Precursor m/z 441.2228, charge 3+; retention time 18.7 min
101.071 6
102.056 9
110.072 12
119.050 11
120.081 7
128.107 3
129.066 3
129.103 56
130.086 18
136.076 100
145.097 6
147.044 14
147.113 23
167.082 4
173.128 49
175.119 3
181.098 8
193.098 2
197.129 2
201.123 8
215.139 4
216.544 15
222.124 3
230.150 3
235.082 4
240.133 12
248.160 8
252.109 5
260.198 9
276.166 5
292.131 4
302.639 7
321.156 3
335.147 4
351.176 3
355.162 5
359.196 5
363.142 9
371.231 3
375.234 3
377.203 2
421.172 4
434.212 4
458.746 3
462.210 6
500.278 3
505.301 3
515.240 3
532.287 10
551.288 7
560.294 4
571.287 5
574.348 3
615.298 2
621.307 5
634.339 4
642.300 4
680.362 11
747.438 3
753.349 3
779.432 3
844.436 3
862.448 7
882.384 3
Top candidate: YQNHVYQELK (99%)
Mass error: +0.2 ppm; Explained intensity: 49%; Cleavages seen: 6 of 9; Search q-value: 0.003; Protein: Endoplasmic reticulum transmembrane protein (EmuJ_000353300, A0A068Y220)
Ion assignments: 101.071 = Q immonium, 102.056 = E immonium, 110.072 = H immonium, 129.103 = y1-H2O+, 130.086 = y1-NH3+, 136.076 = Y immonium, 147.113 = y1+, 260.198 = y2+, 292.131 = b2+, 351.176 = int. NHV, 371.231 = y3-H2O+, 421.172 = int. YQE, 458.746 = y7++, 500.278 = y4-NH3+, 571.287 = y9-NH3++, 642.300 = b5+, 680.362 = y5+, 779.432 = y6+
Further peaks fit a co-eluting peptide: SLEKDIEKETK/3 at m/z 440.57, with 201.123 = b2+, 248.160 = y2+, 377.203 = y3+, 505.301 = y4+, 634.339 = y5+, 862.448 = y7+

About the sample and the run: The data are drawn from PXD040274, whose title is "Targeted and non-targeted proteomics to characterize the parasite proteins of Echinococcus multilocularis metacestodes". The biological source of the sample is Echinococcus multilocularis. The sample: material: metacestode vesicle tissue; method: nanoLC C18, Q Exactive, data-dependent label-free. The protease used was trypsin. Tandem mass spectra were obtained by HCD.